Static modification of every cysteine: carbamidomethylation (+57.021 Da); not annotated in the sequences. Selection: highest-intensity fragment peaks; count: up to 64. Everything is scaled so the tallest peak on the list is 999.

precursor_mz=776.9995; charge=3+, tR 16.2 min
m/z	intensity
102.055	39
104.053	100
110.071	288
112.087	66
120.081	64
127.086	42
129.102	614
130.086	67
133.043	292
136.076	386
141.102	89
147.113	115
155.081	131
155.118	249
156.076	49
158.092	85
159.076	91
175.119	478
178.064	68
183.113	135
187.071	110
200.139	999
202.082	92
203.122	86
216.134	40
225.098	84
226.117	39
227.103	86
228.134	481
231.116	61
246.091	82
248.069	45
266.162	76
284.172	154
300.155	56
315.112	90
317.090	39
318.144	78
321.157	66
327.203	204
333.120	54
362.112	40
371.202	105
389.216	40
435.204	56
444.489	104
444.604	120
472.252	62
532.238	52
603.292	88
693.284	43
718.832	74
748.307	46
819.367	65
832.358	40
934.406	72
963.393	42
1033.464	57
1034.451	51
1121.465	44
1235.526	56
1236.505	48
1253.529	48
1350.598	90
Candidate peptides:
#1 NIVMNSCCPGYVDTDMTSHK (prob. 0.99)
Molecular formula: C94H149N27O34S4; Explained intensity: 66%; Bonds covered: 10 of 19; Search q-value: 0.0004; Measured neutral mass: 2327.977 Da; Residues whose order the peaks leave open: N1-I2, M4-C8, P9-Y11, V12-D13, T14-D15
Fragment ions:
147.113	y1
284.172	y2
371.202	y3
472.252	y4
603.292	y5
819.367	y7
1033.464	y9
1350.598	y12
228.134	b2
327.203	b3
129.102	y1-18
130.086	y1-17
266.162	y2-18
1235.526	y11-18
200.139	a2
127.086	int PG-28
155.081	int PG
202.082	int NS
203.122	int VM-28
225.098	int SH
231.116	int VM
246.091	int MN
248.069	int SC
315.112	int CPG
318.144	int PGY
333.120	int MNS
362.112	int NSC
532.238	int PGYVD
104.053	imm. M
110.071	imm. H
133.043	imm. C(cam)
136.076	imm. Y

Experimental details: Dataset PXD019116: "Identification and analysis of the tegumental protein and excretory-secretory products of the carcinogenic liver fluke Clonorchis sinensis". Species listed for the study: Rattus norvegicus and Clonorchis sinensis. Experimental condition: time: adult stage. Cleavage enzyme: trypsin. Acquisition instrument: LTQ Orbitrap Elite.